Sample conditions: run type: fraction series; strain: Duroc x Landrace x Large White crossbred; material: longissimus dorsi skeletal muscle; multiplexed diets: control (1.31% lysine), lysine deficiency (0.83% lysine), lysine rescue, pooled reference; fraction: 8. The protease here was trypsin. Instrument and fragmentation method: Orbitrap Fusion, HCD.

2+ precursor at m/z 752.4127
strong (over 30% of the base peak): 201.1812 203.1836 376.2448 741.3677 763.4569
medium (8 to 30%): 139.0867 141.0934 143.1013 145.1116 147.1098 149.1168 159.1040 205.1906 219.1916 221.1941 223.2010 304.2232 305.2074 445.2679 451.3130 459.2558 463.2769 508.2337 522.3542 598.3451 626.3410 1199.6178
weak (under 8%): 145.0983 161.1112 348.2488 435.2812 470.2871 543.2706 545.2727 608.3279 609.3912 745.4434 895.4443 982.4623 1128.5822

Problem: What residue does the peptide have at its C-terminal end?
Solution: The residue is lysine (K).

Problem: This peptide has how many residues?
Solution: 9 residues in total.

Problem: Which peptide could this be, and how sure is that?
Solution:
#1 (itraq8)-ASYDPGSAK(itraq8)	99%

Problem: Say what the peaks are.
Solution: y1 at 451.31, y2 at 522.35, y3 at 609.39, y5 at 763.46, y8 at 1128.58, b1 at 376.24, b2 at 463.28, b3 at 626.34, b4 at 741.37, b6 at 895.44, b7 at 982.46, y5-H2O at 745.44, b2-H2O at 445.27, b3-H2O at 608.33, a1 at 348.25, a2 at 435.28, a3 at 598.35

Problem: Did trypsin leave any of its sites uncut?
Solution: None present.

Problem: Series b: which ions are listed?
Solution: b1, b2, b3, b4, b6 and b7.

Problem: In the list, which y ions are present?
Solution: y1, y2, y3, y5 and y8.